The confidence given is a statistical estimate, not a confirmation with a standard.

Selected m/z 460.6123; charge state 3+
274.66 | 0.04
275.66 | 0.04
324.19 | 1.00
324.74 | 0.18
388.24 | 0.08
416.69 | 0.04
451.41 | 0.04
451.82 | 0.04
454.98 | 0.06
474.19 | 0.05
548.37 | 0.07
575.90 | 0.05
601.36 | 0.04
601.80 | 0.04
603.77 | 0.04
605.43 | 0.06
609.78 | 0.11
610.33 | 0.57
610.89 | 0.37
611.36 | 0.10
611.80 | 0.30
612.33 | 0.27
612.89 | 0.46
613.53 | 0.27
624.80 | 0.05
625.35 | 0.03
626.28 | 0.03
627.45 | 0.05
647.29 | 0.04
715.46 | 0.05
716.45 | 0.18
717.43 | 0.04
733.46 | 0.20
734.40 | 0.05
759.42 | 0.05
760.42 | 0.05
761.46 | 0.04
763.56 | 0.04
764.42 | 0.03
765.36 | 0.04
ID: (tmtpro)-RADQGPK(tmtpro)
Probability: 95%
Modified residues: a TMTpro tag on the N-terminus and a TMTpro tag on K7 | Precursor mass error: -2.0 ppm | Intensity explained: 33% | From protein: Eukaryotic translation initiation factor 4 gamma 3 (EIF4G3, O43432) | Location: 988-994 | Measured neutral mass: 1378.815 Da | Order taken from the database: R1-D3, P6-K7
Explained peaks:
- b3++, 324.19
- b4++, 388.24
- y2+, 548.37
- y3+, 605.43
- b3+, 647.29
- y4-NH3+, 716.45
- y4-NH3+ 13C, 717.43
- y4+, 733.46
- y4+ 13C, 734.40

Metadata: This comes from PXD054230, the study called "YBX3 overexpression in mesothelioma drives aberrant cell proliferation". Taxonomy: Homo sapiens. The study examines changes in RNA-binding proteins in malignant pleural mesothelioma using orthogonal organic phase separation (OOPS). Interfaces (RNA-bound proteins) and inputs (total proteome) of three patient-derived mesothelioma cell lines and healthy primary control cells grown under standard conditions were TMT-multiplexed and analysed, with each deposited result covering all cell lines. The sample: material: cultured cells; mixed conditions: mesothelioma patient-derived cell lines 7T, 8T, 13T and healthy primary control cells. Proteins were digested with trypsin. Mass spectrometer Orbitrap Fusion Lumos, fragmentation CID. Fragments were measured at unit resolution, so match them within 0.5 m/z.